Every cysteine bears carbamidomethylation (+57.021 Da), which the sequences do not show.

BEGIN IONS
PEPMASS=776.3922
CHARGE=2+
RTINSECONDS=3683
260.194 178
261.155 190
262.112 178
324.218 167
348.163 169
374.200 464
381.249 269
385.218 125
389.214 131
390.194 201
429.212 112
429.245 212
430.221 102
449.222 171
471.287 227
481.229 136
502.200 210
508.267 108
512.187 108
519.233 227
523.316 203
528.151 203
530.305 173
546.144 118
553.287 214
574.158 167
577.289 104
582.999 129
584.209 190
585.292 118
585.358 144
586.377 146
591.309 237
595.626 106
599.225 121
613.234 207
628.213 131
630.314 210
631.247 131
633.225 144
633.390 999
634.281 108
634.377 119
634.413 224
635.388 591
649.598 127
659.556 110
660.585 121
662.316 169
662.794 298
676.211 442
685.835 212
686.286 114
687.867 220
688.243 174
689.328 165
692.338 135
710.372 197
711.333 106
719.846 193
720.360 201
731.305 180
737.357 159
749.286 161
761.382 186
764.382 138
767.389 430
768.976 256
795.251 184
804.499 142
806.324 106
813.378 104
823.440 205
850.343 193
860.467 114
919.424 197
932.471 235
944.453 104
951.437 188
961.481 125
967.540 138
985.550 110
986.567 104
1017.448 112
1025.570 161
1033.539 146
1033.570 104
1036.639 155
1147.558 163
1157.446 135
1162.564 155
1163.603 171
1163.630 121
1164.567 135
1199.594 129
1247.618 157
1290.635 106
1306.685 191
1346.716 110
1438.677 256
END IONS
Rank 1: LFQ(deam)EDDGIPLYLK
Reliability: 0.75
Competing matches: none
Measured neutral mass: 1550.770 Da
Fragment ions: y2+ = 260.194, b2+ = 261.155, b3+ = 390.194, y9-H2O++ = 508.267, b4+ = 519.233, y5+ = 633.390, b5+ = 634.281, y12-NH3++ = 711.333, y12++ = 719.846, b6+ = 749.286, prec-H2O++ = 767.389, b7+ = 806.324, y9+ = 1033.570, y10+ = 1162.564, y12+ = 1438.677

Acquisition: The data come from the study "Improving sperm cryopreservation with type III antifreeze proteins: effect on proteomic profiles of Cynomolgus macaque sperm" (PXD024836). Recorded for this sample: organism: Macaca fascicularis; material: sperm. Digestion was done with trypsin. Acquisition was done on timsTOF Pro.